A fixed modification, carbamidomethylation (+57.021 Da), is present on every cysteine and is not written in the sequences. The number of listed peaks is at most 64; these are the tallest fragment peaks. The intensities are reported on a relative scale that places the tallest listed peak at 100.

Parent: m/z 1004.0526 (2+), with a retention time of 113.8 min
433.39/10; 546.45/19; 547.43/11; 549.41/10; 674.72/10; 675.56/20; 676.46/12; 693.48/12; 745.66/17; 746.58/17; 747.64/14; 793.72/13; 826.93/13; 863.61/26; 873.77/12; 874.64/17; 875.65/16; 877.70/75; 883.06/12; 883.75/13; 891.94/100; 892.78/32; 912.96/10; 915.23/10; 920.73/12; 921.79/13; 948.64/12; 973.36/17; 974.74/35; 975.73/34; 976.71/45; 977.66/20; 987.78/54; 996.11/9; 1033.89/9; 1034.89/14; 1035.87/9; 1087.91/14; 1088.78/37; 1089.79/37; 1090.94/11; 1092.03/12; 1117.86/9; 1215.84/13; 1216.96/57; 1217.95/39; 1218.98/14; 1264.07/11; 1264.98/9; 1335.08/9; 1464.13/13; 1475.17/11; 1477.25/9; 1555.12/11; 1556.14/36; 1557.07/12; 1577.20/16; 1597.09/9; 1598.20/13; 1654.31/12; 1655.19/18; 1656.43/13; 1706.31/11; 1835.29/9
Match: IIGAVD(-h2o)QIQLTQAQLEER - very weak
Neutral mass: 2006.091 Da
Annotated peaks: 433.39 [y3], 546.45 [y4], 674.72 [y5], 745.66 [y6], 873.77 [y7], 974.74 [y8], 1087.91 [y9], 1215.84 [y10], 920.73 [b9], 1033.89 [b10], 1117.86 [b11-NH3]

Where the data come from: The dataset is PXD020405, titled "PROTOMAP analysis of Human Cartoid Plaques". The sample was prepared from Homo sapiens. Proteins were proteolysed with trypsin. For these spectra the fragmentation method was CID. Fragment tolerance: 0.5 m/z.